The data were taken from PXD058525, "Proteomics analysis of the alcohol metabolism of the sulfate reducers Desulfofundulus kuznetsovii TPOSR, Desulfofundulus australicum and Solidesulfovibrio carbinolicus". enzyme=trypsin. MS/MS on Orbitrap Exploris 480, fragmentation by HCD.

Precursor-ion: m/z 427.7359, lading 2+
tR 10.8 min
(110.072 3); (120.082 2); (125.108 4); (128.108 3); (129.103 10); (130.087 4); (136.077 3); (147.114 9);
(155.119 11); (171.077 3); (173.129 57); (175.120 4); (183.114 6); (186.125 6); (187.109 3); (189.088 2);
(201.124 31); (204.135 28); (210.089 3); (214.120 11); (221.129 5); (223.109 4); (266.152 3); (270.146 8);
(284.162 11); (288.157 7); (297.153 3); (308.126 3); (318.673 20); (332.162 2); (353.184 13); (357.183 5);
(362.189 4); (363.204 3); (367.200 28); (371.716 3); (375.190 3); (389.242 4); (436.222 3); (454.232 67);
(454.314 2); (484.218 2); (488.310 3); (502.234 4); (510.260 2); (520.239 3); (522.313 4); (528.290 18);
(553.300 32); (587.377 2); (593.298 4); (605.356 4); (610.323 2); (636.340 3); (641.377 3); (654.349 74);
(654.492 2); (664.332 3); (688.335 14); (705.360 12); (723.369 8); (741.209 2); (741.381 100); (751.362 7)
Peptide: LSTVSYGK (almost certain)
Formula: C38H63N9O13
Theoretical neutral mass: 853.4545 Da
Bond coverage: 7 of 7
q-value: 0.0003
Neutral mass: 853.457 Da
Order not fixed by the main ion series: none
Ion assignments:
129.103: y1-H2O
130.087: y1-NH3
136.077: immonium Y
147.114: y1
171.077: int ST-H2O
173.129: a2
183.114: b2-H2O
186.125: y2-H2O
187.109: y2-NH3
189.088: int ST
201.124: b2
204.135: y2
270.146: int STV-H2O
284.162: b3-H2O
288.157: int STV
308.126: int SYG
318.673: y6-H2O++
362.189: y7-H2O++
367.200: y3
375.190: int STVS
436.222: y4-H2O
454.232: y4
553.300: y5
636.340: y6-H2O
654.349: y6
723.369: y7-H2O
741.381: y7